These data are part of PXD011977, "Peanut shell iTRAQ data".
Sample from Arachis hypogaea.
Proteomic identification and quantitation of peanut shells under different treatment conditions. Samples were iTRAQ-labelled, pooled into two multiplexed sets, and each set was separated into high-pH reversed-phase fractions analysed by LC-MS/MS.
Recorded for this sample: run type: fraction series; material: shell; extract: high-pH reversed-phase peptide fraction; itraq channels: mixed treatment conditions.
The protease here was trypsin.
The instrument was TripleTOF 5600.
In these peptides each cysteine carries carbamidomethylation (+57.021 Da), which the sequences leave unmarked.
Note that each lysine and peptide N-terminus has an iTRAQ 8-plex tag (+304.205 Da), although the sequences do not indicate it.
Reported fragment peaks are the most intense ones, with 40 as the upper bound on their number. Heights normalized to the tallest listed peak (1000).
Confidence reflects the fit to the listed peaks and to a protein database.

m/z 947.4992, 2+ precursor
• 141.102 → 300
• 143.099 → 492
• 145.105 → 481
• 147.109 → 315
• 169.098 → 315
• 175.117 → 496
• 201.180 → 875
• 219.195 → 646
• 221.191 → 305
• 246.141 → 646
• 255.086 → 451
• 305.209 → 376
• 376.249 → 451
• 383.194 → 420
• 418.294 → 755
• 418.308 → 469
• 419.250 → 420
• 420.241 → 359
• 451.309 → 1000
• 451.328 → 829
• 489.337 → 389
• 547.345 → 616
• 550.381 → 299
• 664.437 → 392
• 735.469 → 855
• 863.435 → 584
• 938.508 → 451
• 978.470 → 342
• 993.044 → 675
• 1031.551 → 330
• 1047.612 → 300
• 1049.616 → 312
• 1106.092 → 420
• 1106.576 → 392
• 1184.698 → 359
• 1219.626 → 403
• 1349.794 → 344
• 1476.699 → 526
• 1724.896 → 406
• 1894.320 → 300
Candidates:
1) IEQIQDLESDMIR: 0.99
Mods: only the fixed ones; Formula: C73[13C]7H136N21[15N]O28S; Monoisotopic mass: 1892.9820 Da; Share of listed intensity explained: 24%; Backbone bonds with an ion: 6 of 12; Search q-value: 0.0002; Precursor neutral mass: 1892.984 Da
Assigned peaks:
  175.12 y(1)
  418.29 b(1)
  419.25 y(3)
  547.35 b(2)
  863.44 y(7)
  938.51 precursor-H2O++
  978.47 y(8)
  1031.55 b(6)
  1476.70 y(12)